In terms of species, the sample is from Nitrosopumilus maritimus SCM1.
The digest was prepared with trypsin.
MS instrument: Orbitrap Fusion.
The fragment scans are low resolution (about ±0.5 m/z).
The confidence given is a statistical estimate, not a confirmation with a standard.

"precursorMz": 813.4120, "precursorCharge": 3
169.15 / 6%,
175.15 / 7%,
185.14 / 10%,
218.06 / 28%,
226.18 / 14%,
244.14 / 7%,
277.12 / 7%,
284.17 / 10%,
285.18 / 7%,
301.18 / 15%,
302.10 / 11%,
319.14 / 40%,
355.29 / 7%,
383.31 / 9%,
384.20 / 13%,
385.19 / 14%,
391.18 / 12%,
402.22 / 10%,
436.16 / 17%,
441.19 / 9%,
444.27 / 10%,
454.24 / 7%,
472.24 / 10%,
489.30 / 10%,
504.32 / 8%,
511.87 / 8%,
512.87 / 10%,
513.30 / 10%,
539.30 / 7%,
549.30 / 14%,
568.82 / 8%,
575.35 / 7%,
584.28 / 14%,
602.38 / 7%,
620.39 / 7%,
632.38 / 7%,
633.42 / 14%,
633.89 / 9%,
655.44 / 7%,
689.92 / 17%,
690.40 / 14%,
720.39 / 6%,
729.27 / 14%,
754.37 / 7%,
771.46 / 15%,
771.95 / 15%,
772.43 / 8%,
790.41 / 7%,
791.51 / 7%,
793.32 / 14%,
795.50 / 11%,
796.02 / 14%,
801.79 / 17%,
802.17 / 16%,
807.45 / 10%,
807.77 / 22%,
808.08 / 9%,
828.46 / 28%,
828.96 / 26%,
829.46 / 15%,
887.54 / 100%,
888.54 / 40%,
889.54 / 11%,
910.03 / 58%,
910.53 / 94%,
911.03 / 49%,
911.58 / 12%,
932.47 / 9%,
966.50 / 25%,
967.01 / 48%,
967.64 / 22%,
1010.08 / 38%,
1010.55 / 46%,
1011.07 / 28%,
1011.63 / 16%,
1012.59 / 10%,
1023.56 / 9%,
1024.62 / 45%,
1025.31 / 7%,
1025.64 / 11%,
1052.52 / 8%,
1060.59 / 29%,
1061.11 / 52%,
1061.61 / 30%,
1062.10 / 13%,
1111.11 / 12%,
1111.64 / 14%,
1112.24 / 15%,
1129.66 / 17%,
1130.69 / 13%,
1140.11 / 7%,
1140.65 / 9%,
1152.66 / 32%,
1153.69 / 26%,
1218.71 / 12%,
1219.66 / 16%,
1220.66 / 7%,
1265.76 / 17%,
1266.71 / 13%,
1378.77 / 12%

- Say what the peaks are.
  175.15 y1, 218.06 b2, 244.14 y2-H2O, 301.18 b3-H2O, 319.14 b3, 385.19 y10+++, 402.22 b4-H2O, 436.16 y4, 444.27 y8++, 512.87 y9++, 549.30 y5, 602.38 b6-H2O, 620.39 b6, 633.42 y11++, 689.92 y12++, 771.46 y13++, 790.41 y7, 807.77 prec-H2O+++, 828.46 y14++, 887.54 y8, 888.54 y8 isotope, 910.03 y15++, 967.01 y16++, 1010.08 y17++, 1024.62 y9, 1060.59 y18++ or b9, 1111.11 y19++, 1152.66 y10, 1153.69 y10 isotope, 1265.76 y11, 1266.71 y11 isotope, 1378.77 y12

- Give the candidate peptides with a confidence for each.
  C(+57.02)GTTSLYNYLIQHPQILSSSR
Confidence: secure, 99%

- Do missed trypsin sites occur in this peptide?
  The peptide contains none.

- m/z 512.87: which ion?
  Ion: y9++. m/z: 512.87. Corresponds to the last 9 residues (HPQILSSSR), charge 2+.

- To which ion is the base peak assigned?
  m/z 887.54 is labelled y8, which refers to the last 8 residues (PQILSSSR), charge 1+.

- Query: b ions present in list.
  b2, b3 and b6.